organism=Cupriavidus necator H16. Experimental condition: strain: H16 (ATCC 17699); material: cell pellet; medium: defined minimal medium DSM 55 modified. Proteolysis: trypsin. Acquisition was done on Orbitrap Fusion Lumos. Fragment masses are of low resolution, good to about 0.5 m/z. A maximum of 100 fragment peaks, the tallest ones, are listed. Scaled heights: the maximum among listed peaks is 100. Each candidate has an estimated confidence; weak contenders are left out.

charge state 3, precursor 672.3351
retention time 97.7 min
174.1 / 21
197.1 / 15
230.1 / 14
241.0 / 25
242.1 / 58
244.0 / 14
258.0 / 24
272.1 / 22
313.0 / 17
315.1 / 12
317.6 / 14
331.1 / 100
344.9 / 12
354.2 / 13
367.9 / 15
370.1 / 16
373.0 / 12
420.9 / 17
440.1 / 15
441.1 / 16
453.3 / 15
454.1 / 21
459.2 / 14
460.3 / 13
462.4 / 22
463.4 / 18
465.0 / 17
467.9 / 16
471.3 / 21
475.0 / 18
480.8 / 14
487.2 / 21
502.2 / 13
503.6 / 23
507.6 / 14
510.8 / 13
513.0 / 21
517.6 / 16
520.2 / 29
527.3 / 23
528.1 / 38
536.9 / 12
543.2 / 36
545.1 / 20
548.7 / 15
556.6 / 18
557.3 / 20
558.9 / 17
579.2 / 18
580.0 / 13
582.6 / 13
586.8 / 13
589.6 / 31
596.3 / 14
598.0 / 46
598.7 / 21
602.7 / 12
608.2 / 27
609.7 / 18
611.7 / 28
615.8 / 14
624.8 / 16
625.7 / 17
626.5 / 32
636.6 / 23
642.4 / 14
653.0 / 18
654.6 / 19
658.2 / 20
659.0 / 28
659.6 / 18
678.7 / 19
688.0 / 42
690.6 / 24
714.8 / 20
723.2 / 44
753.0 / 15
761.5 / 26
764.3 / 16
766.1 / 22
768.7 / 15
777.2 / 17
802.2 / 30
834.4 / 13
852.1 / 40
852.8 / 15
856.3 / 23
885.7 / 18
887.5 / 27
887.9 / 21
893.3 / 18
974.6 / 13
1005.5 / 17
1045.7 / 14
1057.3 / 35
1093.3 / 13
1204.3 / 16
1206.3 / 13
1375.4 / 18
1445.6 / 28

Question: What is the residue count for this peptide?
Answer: The peptide is 20 residues long.

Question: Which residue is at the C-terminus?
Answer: K, that is, lysine.

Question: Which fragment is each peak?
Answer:
- b_3+, 242.1
- y_3+, 331.1
- b_6+, 471.3
- y_5+, 543.2
- y_10++, 602.7
- y_12++, 688.0
- y_13++, 723.2
- y_16++, 852.1
- y_17++, 887.5
- y_9+, 1057.3
- y_13+, 1445.6

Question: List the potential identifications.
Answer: AAVATGVAGLFM[Oxidation]ETHPDPSK
Assignment confidence: high

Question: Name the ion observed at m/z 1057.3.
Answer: It is y_9+ at m/z 1057.3: the last 9 residues (METHPDPSK), charge 1+.

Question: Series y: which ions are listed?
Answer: y3, y5, y9, y10, y12, y13, y16 and y17.

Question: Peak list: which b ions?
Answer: b3 and b6.